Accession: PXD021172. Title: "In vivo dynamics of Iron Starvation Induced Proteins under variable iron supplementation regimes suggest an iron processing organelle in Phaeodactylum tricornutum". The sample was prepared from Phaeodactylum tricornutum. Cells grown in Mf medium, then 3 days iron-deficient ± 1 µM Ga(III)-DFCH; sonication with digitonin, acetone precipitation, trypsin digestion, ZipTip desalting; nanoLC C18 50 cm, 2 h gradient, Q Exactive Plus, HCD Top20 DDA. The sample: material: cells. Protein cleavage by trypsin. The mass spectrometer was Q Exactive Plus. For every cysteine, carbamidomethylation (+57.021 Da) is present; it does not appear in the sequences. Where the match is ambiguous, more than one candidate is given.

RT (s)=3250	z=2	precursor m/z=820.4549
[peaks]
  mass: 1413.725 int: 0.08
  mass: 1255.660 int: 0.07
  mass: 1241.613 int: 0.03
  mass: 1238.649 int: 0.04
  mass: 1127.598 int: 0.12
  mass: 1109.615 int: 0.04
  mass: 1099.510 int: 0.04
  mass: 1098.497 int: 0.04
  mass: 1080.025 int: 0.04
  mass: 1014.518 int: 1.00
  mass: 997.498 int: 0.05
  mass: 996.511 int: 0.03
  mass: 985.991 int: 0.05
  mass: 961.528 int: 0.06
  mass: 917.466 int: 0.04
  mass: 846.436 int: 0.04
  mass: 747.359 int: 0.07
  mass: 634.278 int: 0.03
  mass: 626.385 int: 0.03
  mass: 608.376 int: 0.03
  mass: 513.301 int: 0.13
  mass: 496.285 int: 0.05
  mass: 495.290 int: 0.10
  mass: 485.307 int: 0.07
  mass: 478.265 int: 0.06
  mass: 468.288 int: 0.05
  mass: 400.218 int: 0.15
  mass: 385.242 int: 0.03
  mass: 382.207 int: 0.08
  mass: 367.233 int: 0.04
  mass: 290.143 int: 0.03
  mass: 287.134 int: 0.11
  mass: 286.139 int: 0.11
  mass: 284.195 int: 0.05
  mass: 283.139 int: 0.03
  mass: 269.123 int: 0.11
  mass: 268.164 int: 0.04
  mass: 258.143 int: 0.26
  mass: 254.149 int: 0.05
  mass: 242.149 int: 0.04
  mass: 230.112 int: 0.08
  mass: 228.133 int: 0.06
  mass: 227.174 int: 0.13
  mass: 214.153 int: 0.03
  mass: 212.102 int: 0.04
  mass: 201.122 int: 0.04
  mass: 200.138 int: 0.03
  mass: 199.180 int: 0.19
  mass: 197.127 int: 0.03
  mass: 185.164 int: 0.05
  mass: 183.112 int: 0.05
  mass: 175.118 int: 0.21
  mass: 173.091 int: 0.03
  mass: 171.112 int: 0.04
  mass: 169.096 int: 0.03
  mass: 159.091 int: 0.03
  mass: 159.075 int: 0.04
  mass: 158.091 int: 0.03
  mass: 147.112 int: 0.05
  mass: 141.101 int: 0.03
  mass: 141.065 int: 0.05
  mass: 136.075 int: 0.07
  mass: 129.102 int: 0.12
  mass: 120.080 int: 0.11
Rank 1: ILGTQIPAVINTEDR, 99%
Modifications: none
Elemental formula: C71H122N20O24
Explained intensity: 69%
Source protein: Carbamoyl phosphate synthase arginine-specific large chain (PHATRDRAFT_24195, B7GEG8)
Location: 487-501
Organism: Phaeodactylum tricornutum
Assigned peaks: int GT-H2O at 141.065, int PA-CO at 141.101, y1-NH3+ at 158.091, int GT at 159.075, int PA at 169.096, int LG at 171.112, y1+ at 175.118, a2+ at 199.180, int IN-CO at 200.138, int TQ-H2O at 212.102, int QI-CO at 214.153, b2+ at 227.174, int IN at 228.133, int TQ at 230.112, int QI at 242.149, int PAV at 268.164, int GTQ-H2O at 269.123, b3+ at 284.195, int GTQ at 287.134, y2+ at 290.143, b4-H2O+ at 367.233, b4+ at 385.242, int LGTQ at 400.218, a5+ at 485.307, b5-H2O+ at 495.290, b5+ at 513.301, b6-H2O+ at 608.376, b6+ at 626.385, y5+ at 634.278, y6+ at 747.359, y7+ at 846.436, y8+ at 917.466, y9-H2O+ at 996.511, y9-NH3+ at 997.498, y9+ at 1014.518, y10+ at 1127.598, y11+ at 1255.660, y13+ at 1413.725